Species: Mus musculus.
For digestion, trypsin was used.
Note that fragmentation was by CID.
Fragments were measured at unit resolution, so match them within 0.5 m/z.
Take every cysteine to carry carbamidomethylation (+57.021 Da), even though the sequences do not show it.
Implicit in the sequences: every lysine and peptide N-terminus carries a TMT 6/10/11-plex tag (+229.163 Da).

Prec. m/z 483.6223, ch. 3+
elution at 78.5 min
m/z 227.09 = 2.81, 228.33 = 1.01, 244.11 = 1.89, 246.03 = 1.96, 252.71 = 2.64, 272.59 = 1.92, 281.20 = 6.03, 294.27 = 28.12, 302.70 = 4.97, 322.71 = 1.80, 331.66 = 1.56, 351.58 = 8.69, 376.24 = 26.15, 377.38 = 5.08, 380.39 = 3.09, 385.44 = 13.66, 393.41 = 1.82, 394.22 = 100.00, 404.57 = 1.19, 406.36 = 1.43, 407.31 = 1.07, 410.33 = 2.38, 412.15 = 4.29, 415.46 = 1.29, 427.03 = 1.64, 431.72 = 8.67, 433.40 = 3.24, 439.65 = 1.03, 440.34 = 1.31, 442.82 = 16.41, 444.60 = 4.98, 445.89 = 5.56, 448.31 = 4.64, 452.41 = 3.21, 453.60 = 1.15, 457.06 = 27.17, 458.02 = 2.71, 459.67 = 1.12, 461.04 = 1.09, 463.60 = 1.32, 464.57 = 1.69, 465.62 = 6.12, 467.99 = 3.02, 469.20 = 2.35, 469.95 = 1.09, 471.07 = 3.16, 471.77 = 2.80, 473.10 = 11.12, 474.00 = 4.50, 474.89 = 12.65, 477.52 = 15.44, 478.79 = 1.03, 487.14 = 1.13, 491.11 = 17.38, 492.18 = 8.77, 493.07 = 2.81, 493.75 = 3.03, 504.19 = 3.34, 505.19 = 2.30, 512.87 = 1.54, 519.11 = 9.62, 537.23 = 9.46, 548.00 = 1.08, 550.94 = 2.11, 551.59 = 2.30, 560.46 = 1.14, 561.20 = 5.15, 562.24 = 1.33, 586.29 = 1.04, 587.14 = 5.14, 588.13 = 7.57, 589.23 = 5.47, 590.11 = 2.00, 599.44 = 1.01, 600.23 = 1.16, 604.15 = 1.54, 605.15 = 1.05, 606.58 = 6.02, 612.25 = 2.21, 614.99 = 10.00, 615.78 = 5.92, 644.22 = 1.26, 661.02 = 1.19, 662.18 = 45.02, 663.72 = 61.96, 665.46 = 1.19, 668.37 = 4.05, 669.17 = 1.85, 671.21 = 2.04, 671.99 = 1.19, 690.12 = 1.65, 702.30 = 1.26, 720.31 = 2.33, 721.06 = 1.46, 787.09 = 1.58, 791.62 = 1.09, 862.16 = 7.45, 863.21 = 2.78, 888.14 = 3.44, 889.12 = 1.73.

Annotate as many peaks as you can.
376.24 → y1
377.38 → y1 13C
385.44 → y5-H2O^2
394.22 → y5^2
448.31 → a2
473.10 → b7^2
504.19 → y2
537.23 → b8^2
662.18 → b4

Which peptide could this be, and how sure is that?
VFSVPEGQK
Assignment confidence: almost certain
Alternatives: nothing close

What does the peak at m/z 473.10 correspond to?
mz=473.10; ion=b7^2; description=the first 7 residues (VFSVPEG), charge 2+

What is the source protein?
WD repeat domain phosphoinositide-interacting protein 1 (Wipi1, Q8R3E3), residues 213 to 221.

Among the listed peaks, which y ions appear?
y1, y2 and y5.